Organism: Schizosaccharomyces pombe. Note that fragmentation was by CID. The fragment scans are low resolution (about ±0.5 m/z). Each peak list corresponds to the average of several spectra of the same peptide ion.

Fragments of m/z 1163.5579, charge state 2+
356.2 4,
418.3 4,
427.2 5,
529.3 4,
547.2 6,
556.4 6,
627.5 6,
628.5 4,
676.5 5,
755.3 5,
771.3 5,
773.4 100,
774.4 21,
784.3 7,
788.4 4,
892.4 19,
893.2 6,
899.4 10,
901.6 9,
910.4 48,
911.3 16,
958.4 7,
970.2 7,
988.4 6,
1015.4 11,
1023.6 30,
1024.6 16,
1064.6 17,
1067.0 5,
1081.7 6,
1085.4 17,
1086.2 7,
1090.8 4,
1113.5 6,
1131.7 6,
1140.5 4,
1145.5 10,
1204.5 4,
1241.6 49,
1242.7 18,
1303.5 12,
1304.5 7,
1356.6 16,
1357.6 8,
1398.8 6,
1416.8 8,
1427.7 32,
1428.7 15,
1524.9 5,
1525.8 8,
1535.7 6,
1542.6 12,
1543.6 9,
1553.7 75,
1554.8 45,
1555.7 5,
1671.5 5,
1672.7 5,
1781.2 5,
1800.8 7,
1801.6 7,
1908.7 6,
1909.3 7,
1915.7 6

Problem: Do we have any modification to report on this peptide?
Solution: No reportable modification.

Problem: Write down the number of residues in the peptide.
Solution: Length: 21 residues.

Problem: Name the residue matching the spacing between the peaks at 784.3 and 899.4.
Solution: Peak-to-peak difference 115.1; matches aspartate (D), residue mass 115.0.

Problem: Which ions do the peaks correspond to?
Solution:
y4: 418.3
y5: 547.2
y6: 676.5
y7: 773.4
y8: 910.4
y9: 1023.6
y11: 1241.6
y12: 1356.6
y13: 1427.7
y14: 1542.6
y16: 1800.8
y17: 1915.7
y17 2+: 958.4
y18 2+: 1015.4
y19 2+: 1064.6
b7: 784.3
b8: 899.4
b10: 1085.4
b12: 1303.5
b13: 1416.8
b14: 1553.7
b17: 1908.7
y5-H2O: 529.3
y7-H2O: 755.3
y8-H2O: 892.4
b13-H2O: 1398.8
b14-H2O: 1535.7
a6: 627.5
a14 or y14-NH3: 1525.8
y7 iso1: 774.4
y8 iso1: 911.3
y9 iso1: 1024.6
y11 iso1: 1242.7
b12 iso1: 1304.5
y12 iso1: 1357.6
y13 iso1: 1428.7
y14 iso1: 1543.6
b14 iso1: 1554.8

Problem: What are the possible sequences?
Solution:
#1 VVVLDEEDADAFLHPEEAEAK: 0.99

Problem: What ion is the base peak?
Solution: Assignment for m/z 773.4: y7, i.e. the last 7 residues (PEEAEAK), charge 1+.